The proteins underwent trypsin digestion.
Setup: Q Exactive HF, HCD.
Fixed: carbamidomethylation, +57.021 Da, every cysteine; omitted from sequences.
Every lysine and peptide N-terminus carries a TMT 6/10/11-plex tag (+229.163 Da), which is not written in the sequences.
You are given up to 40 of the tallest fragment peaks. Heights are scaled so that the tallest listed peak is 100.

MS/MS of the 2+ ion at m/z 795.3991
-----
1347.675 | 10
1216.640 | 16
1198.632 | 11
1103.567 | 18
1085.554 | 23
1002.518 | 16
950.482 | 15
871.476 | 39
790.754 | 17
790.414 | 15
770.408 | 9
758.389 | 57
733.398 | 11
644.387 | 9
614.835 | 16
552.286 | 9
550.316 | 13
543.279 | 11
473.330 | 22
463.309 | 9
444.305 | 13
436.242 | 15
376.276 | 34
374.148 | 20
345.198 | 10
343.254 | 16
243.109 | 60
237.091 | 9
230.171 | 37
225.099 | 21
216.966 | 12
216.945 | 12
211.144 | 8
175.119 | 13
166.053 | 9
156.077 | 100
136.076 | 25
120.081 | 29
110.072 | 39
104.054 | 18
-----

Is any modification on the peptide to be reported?
The answer is no.

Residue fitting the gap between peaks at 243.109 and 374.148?
The gap equals 131.039 and corresponds to methionine (M), which has a residue mass of 131.040.

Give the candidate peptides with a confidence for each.
DLANDIMTLMSH (prob. 99%)

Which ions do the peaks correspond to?
156.08 [y1], 243.11 [y2], 374.15 [y3], 345.20 [b1], 758.39 [b5], 871.48 [b6], 1002.52 [b7], 1103.57 [b8], 1216.64 [b9], 1347.68 [b10], 225.10 [y2-H2O], 1085.55 [b8-H2O], 1198.63 [b9-H2O], 104.05 [imm M], 110.07 [imm H], 230.17 [cleaved tag]

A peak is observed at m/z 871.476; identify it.
The ion b6 accounts for m/z 871.476: the first 6 residues (DLANDI), charge 1+.